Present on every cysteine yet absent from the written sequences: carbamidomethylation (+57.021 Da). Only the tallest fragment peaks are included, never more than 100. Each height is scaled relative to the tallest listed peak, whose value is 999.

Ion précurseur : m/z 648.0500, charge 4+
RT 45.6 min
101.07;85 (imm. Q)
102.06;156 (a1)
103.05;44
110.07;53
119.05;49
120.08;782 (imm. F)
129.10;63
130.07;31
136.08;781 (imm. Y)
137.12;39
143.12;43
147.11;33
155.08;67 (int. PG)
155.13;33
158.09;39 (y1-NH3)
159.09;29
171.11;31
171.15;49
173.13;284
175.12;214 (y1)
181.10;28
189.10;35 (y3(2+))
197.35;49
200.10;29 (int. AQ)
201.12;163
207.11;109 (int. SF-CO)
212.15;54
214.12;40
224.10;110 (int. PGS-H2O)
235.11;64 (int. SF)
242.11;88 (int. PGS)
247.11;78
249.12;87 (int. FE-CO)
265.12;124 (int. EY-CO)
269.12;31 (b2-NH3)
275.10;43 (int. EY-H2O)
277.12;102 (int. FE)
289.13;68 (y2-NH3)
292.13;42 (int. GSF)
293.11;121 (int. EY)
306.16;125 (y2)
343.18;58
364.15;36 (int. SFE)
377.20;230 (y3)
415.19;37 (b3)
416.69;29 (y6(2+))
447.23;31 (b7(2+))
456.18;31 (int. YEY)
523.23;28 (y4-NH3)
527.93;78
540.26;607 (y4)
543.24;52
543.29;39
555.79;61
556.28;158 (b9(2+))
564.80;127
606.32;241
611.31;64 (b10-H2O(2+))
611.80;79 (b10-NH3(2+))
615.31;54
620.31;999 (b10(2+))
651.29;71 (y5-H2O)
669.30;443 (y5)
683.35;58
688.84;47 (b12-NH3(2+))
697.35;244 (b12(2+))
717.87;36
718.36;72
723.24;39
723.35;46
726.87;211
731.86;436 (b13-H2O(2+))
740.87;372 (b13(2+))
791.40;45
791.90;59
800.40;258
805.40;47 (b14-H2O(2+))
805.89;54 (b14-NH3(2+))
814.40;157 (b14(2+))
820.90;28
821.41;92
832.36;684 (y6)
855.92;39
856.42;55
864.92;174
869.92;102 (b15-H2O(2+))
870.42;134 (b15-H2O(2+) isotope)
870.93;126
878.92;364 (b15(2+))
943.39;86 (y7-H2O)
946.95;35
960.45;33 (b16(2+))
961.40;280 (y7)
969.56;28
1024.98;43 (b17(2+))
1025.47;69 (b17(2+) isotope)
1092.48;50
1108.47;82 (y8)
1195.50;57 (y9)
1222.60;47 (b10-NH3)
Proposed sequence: EREQPPRFAQPGSFEYEYAMR with an M+1 precursor
Confidence: strong
Alternatives: none
PTMs: none
Cleavages seen: 13 of 20
Protein match: Non-POU domain-containing octamer-binding protein (NONO, Q15233)
Location: 250-270
Stretches of unproven order: E1-E3, Q4-R7, F8-A9, P11-G12

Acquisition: The sample is from Homo sapiens. Conditions of this sample: strain: HEK293; material: cells; extract: total proteome; method: SILAC labelling; fraction: 01. Digestion of the proteins employed trypsin. Note that fragmentation was by HCD.